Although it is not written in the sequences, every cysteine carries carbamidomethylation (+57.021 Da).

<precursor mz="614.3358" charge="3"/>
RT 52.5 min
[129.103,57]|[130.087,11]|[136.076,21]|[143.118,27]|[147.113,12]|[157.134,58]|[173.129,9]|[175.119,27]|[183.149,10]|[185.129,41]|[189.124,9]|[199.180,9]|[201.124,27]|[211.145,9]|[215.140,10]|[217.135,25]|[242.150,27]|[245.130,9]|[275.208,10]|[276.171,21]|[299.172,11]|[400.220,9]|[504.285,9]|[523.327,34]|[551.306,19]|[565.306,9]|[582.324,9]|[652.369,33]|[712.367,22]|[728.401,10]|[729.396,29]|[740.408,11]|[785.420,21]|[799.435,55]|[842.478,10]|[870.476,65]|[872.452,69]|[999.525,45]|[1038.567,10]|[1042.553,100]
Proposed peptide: [+43.0058]-FPLEKALEAFETFKK, 0.55; FPLEK[+43.0058]ALEAFETFKK, 0.10; anything else, 0.35
Too few site-determining ions to place the modification firmly.
Assignments (top candidate): 129.103 y1-H2O+; 130.087 y1-NH3+; 147.113 y1+; 157.134 int(AL-CO); 183.149 int(PL-CO); 185.129 int(AL); 211.145 int(PL); 275.208 y2+; 276.171 int(FK); 400.220 y6++; 523.327 y4+; 652.369 y5+; 712.367 b6-NH3+; 729.396 b6+; 799.435 y6+; 842.478 b7+; 870.476 y7+; 999.525 y8+; 1042.553 b9+

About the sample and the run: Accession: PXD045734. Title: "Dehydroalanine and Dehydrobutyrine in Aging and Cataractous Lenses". The sample comes from Homo sapiens. Experimental condition: material: lens fiber cells; extract: urea-insoluble fraction. For digestion, trypsin was used. Acquired on Q Exactive with HCD.